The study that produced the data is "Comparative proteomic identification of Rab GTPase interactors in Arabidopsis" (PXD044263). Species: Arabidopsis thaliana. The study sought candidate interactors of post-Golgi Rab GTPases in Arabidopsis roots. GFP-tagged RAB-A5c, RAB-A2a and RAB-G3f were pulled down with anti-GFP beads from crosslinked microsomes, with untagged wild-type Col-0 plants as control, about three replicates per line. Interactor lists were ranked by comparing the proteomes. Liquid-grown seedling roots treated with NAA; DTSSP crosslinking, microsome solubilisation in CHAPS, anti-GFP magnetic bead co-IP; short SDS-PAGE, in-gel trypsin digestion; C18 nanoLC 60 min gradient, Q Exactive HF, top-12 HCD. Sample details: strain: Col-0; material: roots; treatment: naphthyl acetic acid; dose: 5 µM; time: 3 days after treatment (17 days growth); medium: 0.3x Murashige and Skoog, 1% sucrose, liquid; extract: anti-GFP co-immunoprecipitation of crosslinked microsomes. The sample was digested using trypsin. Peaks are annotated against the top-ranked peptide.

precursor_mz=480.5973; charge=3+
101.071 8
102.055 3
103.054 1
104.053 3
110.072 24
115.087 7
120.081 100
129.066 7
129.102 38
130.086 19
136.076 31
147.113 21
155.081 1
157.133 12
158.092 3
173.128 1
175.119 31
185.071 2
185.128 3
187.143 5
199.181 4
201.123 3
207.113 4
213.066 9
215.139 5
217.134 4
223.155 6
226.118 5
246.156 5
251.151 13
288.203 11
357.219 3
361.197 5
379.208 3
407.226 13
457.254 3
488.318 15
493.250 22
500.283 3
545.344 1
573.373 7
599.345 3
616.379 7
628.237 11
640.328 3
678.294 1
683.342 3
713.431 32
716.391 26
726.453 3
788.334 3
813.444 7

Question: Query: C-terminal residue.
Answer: R (arginine).

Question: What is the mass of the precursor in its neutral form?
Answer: 1438.770 Da, found by subtracting 1.00728 from the m/z and multiplying the difference by 3.

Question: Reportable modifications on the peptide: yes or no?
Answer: None.

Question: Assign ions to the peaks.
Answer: 101.071 imm. Q; 110.072 imm. H; 120.081 imm. F; 158.092 y1-NH3; 173.128 int. SL-CO; 175.119 y1; 201.123 int. SL; 223.155 a2; 226.118 int. PQ; 251.151 b2; 288.203 y2; 357.219 y6^2+; 361.197 b3-H2O; 379.208 b3; 488.318 y4; 493.250 b4; 599.345 y5-NH3; 616.379 y5; 713.431 y6

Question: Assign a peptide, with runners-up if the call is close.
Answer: HLQNFSPQSLIR, probability 99%

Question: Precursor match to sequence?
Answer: Error +1.4 ppm vs. calculated m/z 480.5966.